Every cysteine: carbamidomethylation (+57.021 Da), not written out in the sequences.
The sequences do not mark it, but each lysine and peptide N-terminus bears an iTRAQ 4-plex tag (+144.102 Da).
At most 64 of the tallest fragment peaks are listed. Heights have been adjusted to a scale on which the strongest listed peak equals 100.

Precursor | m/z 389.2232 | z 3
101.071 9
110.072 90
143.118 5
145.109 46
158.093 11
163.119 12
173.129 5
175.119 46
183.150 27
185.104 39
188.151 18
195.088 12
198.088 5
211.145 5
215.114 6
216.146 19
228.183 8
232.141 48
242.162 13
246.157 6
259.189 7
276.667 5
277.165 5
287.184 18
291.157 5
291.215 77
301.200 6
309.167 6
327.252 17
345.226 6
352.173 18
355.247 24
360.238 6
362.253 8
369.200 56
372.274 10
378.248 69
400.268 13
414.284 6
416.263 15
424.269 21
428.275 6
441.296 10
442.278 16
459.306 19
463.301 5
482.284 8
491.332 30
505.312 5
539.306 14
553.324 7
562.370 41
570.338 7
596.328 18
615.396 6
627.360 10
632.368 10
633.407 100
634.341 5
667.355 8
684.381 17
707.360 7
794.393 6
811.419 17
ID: PISQGGIHGR, probability 99%
Calculated mass: 1164.6485 Da
Precursor error: -0.7 ppm
Explained intensity: 49%
Order not shown by the fragments: none
Assignments:
  175.119 y1
  232.141 y2
  369.200 y3
  185.104 y3^2
  482.284 y4
  539.306 y5
  596.328 y6
  811.419 y8
  242.162 b1
  355.247 b2
  442.278 b3
  570.338 b4
  627.360 b5
  684.381 b6
  158.093 y1-NH3
  215.114 y2-NH3
  352.173 y3-NH3
  707.360 y7-NH3
  794.393 y8-NH3
  424.269 b3-H2O
  667.355 b6-NH3
  327.252 a2
  414.284 a3
  195.088 HG internal
  101.071 immonium Q
  110.072 immonium H
  145.109 whole tag

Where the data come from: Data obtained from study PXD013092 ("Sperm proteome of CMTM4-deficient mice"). Sampled organism(s): Mus musculus. Experimental condition: material: sperm; itraq mix: Cmtm4 knockout and wild type. The protease used was trypsin. The instrument in this experiment was Q Exactive.